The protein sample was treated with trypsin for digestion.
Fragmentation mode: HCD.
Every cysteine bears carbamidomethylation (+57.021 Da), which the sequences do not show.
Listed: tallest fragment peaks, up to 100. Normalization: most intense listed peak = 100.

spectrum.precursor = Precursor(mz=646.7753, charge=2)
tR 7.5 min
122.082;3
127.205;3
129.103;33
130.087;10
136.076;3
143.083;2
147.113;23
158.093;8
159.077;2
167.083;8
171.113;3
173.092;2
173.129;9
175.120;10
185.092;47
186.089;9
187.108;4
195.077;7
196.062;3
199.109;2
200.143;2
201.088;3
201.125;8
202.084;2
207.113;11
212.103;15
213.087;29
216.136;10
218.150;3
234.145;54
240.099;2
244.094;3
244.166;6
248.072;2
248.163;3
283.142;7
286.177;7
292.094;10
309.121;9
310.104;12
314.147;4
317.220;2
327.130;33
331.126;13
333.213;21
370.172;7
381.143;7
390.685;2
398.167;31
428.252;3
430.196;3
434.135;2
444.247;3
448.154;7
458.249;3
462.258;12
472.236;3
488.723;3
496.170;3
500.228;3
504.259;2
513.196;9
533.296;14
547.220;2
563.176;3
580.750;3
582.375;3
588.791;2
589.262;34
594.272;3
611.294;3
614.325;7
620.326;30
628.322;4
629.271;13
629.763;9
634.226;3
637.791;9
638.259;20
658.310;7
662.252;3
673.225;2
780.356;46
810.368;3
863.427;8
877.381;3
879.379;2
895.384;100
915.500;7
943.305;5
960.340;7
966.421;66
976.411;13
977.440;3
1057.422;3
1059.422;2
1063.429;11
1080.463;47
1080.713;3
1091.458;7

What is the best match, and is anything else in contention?
DPNADCSAEVSK, confident

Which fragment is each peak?
129.103 y1-H2O | 130.087 y1-NH3 | 147.113 y1 | 158.093 internal NA-CO | 159.077 internal SA | 173.092 internal AE-CO | 185.092 a2 | 186.089 internal NA | 187.108 internal VS | 195.077 b2-H2O | 201.088 internal AE | 212.103 internal PN | 213.087 b2 | 216.136 y2-H2O | 234.145 y2 | 248.072 internal CS | 283.142 internal PNA | 309.121 b3-H2O | 310.104 b3-NH3 | 327.130 b3 | 333.213 y3 | 370.172 a4 | 381.143 b4-NH3 | 390.685 y7^2 | 398.167 b4 | 434.135 internal ADCS | 444.247 y4-H2O | 462.258 y4 | 496.170 b5-NH3 | 513.196 b5 | 533.296 y5 | 580.750 y11-NH3^2 | 589.262 y11^2 | 620.326 y6 | 638.259 p-NH3^2 | 673.225 b6 | 780.356 y7 | 877.381 y8-H2O | 895.384 y8 | 943.305 b9-NH3 | 960.340 b9 | 966.421 y9 | 1063.429 y10-NH3 | 1080.463 y10

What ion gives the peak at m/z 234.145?
m/z 234.145 is assigned as y2, that is, the last 2 residues (SK), charge 1+.